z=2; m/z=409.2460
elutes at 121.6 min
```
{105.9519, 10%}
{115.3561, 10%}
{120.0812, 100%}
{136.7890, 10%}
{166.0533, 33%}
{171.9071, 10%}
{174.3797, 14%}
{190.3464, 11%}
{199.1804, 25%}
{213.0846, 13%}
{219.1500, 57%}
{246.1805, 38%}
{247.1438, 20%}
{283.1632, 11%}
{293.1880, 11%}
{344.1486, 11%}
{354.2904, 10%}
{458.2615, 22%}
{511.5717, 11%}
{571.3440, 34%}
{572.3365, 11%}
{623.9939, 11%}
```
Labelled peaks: 120.0812: F immonium, 219.1500: a2, 246.1805: y2, 247.1438: b2, 458.2615: y4, 571.3440: y5
Sequence: FVLPDVK
How sure: 95%
Chemical formula: C40H64N8O10 | Mass error: +3.6 ppm | Bond coverage: 3 of 6 | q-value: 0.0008 | Residues the ladder does not order: F1-V2, P4-D5, V6-K7

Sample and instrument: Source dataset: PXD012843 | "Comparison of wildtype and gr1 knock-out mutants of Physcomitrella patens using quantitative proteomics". Organism: Physcomitrium patens. The protein sample was treated with trypsin for digestion. Data were collected with HCD fragmentation on Q Exactive.